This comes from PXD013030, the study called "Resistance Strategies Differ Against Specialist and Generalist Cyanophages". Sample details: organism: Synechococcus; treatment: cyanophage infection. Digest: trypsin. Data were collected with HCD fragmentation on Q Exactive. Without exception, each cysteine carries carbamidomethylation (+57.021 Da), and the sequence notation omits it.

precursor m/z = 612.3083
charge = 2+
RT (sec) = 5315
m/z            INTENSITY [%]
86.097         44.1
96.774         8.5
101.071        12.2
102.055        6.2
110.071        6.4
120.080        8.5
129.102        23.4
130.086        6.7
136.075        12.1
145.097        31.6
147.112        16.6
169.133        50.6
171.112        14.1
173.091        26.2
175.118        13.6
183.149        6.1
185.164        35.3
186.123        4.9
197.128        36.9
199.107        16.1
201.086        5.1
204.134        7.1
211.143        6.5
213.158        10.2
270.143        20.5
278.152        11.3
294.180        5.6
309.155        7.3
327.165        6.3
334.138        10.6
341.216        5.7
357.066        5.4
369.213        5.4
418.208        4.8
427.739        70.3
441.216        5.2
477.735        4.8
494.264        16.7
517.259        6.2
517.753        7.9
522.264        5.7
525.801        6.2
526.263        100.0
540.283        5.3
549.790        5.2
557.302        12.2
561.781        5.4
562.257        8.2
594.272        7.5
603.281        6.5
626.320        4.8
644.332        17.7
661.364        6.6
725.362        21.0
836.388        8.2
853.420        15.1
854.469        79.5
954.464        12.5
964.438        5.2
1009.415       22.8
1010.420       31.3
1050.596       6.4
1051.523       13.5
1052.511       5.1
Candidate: TAPTQGQVM[Oxidation]FK (confidence 0.99)
Chemical formula: C53H86N14O17S
Fragment matches:
147.112	y1
294.180	y2
441.216	y3
540.283	y4
725.362	y6
853.420	y7
954.464	y8
477.735	y8++
1051.523	y9
526.263	y9++
561.781	y10++
173.091	b2
270.143	b3
129.102	y1-H2O
130.086	y1-NH3
661.364	y6-CH4SO
836.388	y7-NH3
494.264	y9-CH4SO++
517.259	y9-H2O++
517.753	y9-NH3++
145.097	a2
309.155	internal PTQ-H2O
327.165	internal PTQ
101.071	imm. Q
120.080	imm. F